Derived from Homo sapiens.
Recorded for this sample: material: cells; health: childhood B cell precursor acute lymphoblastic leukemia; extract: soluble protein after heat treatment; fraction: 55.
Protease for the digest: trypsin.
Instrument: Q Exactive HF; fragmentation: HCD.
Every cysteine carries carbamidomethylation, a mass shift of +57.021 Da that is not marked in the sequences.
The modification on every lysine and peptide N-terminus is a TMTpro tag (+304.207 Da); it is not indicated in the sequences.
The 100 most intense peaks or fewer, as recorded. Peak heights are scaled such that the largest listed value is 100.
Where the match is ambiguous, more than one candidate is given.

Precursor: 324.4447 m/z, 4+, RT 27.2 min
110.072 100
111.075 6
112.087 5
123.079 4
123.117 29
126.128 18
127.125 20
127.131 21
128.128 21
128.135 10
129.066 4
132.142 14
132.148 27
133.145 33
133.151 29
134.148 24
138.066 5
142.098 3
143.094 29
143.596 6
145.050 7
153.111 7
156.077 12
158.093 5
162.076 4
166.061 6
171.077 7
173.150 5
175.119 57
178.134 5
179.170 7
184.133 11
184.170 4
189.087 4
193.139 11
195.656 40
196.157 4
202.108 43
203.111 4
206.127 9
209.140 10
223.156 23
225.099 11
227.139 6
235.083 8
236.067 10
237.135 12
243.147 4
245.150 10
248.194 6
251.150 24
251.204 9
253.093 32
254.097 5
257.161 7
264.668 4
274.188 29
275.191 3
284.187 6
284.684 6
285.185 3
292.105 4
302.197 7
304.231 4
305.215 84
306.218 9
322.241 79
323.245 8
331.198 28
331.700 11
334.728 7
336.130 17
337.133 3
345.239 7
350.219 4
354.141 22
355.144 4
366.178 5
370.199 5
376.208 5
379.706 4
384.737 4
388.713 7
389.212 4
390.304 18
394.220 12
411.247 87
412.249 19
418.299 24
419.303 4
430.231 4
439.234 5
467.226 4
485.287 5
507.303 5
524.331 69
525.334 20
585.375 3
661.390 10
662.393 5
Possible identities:
1) ITN[Deamidated]HIHVR	99%
Elemental formula: C51[13C]7H96N16[15N]2O15
Theoretical neutral mass: 1293.7478 Da
Share of listed intensity explained: 61%
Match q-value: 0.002
Measured neutral mass: 1293.750 Da
Stretches of unproven order: none
Explained peaks: 110.072 imm H, 111.075 imm H isotope, 112.087 imm R-NH3, 126.128 tag reporter, 127.125 tag reporter, 127.131 tag reporter, 128.128 tag reporter, 128.135 tag reporter, 132.142 tag reporter, 132.148 tag reporter, 133.145 tag reporter, 133.151 tag reporter, 134.148 tag reporter, 158.093 y1-NH3, 175.119 y1, 206.127 y3++, 257.161 y2-NH3, 274.188 y2, 275.191 y2 isotope, 305.215 cleaved tag, 306.218 cleaved tag isotope, 331.198 y5++, 331.700 y5++ isotope, 336.130 internal-TN[Deamidated]H-H2O, 337.133 internal-TN[Deamidated]H-H2O isotope, 350.219 internal-IHV, 354.141 internal-TN[Deamidated]H, 355.144 internal-TN[Deamidated]H isotope, 366.178 internal-N[Deamidated]HI, 388.713 y6++, 389.212 y6++ isotope, 390.304 a1, 394.220 y3-NH3, 411.247 y3, 412.249 y3 isotope, 418.299 b1, 419.303 b1 isotope, 430.231 y7-H2O++, 439.234 y7++, 467.226 internal-TN[Deamidated]HI, 507.303 y4-NH3, 524.331 y4, 525.334 y4 isotope, 661.390 y5, 662.393 y5 isotope